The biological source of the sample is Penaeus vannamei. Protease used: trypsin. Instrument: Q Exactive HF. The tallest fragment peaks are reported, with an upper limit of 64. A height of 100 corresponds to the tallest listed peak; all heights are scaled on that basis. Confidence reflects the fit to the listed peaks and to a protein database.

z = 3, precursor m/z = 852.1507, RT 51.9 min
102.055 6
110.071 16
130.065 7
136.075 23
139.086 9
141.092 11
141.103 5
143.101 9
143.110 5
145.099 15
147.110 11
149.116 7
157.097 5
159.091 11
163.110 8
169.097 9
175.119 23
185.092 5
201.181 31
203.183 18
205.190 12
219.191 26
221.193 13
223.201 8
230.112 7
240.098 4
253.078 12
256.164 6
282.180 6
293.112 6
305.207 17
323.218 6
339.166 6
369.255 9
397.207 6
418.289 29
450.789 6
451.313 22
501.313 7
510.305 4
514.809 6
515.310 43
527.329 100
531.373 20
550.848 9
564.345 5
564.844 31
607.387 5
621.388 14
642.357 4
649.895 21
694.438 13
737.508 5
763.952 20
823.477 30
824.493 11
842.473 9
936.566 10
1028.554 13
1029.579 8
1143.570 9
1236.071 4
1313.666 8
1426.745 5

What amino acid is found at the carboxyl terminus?
Arginine, R.

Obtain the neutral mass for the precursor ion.
Mass (neutral) 2553.430 Da, computed as (m/z − 1.00728) × 3.

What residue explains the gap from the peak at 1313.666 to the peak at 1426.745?
The gap is 113.079, which matches leucine or isoleucine (L/I), residue mass 113.084.

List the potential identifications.
(itraq8)-K(itraq8)YEVIGIDWTVDPALAR
Reliability: 99%

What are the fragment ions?
102.055 → imm E
136.075 → imm Y
141.103 → int(PA-CO)
159.091 → imm W
169.097 → int(PA)
175.119 → y1
256.164 → int(ALA)
282.180 → int(PAL)
293.112 → int(YE)
369.255 → b1²⁺
397.207 → int(DPAL)
450.789 → b2²⁺
510.305 → y5-NH3
515.310 → b3²⁺
527.329 → y5
564.844 → b4²⁺
621.388 → b5²⁺
642.357 → y6
649.895 → b6²⁺
737.508 → b1
763.952 → b8²⁺
842.473 → y8
1028.554 → y9
1143.570 → y10
1313.666 → y12
1426.745 → y13

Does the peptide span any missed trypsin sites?
The peptide has 1, after K1.